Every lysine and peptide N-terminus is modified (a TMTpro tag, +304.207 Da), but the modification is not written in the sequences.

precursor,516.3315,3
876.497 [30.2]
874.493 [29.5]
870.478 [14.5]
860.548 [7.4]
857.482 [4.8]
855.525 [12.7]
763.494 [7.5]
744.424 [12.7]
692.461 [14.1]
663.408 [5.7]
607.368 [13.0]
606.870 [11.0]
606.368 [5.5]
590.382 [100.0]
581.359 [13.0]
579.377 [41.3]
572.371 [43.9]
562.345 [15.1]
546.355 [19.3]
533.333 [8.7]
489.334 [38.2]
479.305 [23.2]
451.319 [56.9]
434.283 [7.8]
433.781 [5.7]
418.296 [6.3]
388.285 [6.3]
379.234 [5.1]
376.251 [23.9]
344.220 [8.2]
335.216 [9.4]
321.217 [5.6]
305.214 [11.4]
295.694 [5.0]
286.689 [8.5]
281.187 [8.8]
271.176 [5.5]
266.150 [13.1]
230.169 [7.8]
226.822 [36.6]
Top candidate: ALTPPALQK - 99%
PTMs: only the fixed ones | Calculated monoisotopic mass: 1545.9740 Da | Precursor mass error: -0.8 ppm | Source protein: Uncharacterized protein (Bd2132, Q6ML85) | Organism: Bdellovibrio bacteriovorus | Measured neutral mass: 1545.973 Da | Order not fixed by the main ion series: none
Ion assignments: [(451.319, "y1"), (579.377, "y2"), (692.461, "y3"), (763.494, "y4"), (860.548, "y5"), (479.305, "y6^2+"), (376.251, "b1"), (489.334, "b2"), (590.382, "b3"), (855.525, "b6"), (572.371, "b3-H2O"), (266.150, "PPA internal"), (379.234, "PPAL internal"), (305.214, "intact tag")]

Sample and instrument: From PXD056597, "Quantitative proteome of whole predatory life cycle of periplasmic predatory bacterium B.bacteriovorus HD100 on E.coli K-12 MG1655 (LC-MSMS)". Species sampled: Bdellovibrio bacteriovorus HD100. Conditions of this sample: strain: HD100 and K-12 MG1655; material: cell pellet; genotype: wild type; medium: Ca/HEPES buffer. Digestion protease: trypsin. Spectra from Orbitrap Fusion Lumos.